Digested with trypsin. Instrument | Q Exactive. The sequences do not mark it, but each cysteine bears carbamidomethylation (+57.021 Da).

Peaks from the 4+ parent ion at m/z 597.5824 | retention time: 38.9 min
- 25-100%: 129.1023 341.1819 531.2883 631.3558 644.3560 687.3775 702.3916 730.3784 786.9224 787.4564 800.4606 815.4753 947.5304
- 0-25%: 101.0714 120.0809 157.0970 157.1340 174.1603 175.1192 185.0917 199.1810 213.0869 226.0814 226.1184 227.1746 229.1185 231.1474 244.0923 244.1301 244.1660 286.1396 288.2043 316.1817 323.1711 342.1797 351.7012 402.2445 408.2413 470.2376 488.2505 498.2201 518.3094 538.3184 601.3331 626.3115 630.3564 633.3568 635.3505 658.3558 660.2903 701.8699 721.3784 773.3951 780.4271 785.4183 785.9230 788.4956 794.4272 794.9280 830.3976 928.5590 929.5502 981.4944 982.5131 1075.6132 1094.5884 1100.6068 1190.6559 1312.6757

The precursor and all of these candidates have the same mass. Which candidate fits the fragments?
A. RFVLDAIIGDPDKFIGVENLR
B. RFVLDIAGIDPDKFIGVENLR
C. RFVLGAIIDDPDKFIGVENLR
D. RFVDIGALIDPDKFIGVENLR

A, which is RFVLDAIIGDPDKFIGVENLR. Counting the matched b and y ions gives 25 for A, 21 for B, 16 for C and 18 for D.

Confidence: confident, 99%
Explained peaks:
175.12: y1
288.20: y2
402.24: y3
531.29: y4
630.36: y5
687.38: y6
800.46: y7
947.53: y8
1075.61: y9
538.32: y9(2+)
1190.66: y10
644.36: y11(2+)
701.87: y12(2+)
730.38: y13(2+)
786.92: y14(2+)
631.36: b5
316.18: b5(2+)
702.39: b6
351.70: b6(2+)
815.48: b7
408.24: b7(2+)
928.56: b8
1100.61: b10
1312.68: b12
794.43: b14(2+)
635.35: y11-H2O(2+)
721.38: y13-H2O(2+)
785.42: b14-H2O(2+)
785.92: b14-NH3(2+)
129.10: int(GV-CO)
157.10: int(GV)
185.09: int(DP-CO)
199.18: int(II-CO)
213.09: int(DP)
226.08: int(EN-H2O)
227.17: int(II)
229.12: int(LD)
244.09: int(EN)
244.13: int(DK)
286.14: int(IGD)
341.18: int(PDK)
488.25: int(PDKF)
601.33: int(PDKFI)
658.36: int(PDKFIG)
120.08: imm. F
794.93: b14(2+) 13C